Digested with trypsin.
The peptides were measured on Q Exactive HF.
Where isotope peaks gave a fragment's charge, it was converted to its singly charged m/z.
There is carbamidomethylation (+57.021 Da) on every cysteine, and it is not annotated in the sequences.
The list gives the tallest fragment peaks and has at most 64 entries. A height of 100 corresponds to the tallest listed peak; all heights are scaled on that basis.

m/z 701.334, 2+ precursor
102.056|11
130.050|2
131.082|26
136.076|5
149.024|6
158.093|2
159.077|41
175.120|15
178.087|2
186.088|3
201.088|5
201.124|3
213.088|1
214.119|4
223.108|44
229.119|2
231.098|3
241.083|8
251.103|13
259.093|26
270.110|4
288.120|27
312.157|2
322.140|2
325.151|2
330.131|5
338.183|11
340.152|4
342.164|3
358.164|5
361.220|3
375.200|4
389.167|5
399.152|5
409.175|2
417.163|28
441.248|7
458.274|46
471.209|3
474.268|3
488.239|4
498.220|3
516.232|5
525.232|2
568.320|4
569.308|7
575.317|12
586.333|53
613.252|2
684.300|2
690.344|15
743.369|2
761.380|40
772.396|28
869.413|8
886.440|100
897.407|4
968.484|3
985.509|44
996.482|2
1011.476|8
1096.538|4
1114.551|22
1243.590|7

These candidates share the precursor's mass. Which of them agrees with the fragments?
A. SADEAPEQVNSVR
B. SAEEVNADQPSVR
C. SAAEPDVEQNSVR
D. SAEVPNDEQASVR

Best fit: B
Matched b and y ions: 4 for A, 13 for B, 4 for C and 6 for D.

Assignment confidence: 99%
Interpreted peaks: 102.06 is immonium E | 131.08 is a2 | 158.09 is y1-NH3 | 159.08 is b2 | 175.12 is y1 | 186.09 is int NA | 201.09 is int AE | 201.12 is int EV-CO | 214.12 is int VN | 229.12 is int EV | 231.10 is int EE-CO | 241.08 is int EE-H2O | 259.09 is int EE | 270.11 is b3-H2O | 288.12 is b3 | 330.13 is int AEE | 340.15 is int EEV-H2O | 358.16 is int EEV | 361.22 is y3 | 389.17 is a4 | 399.15 is b4-H2O | 417.16 is b4 | 441.25 is y4-NH3 | 458.27 is y4 | 488.24 is a5 | 498.22 is b5-H2O | 516.23 is b5 | 568.32 is y5-H2O | 569.31 is y5-NH3 | 586.33 is y5 | 613.25 is b6-NH3 | 772.40 is y7 | 869.41 is y8-NH3 | 886.44 is y8 | 968.48 is y9-NH3 | 985.51 is y9 | 1096.54 is y10-H2O | 1114.55 is y10 | 1243.59 is y11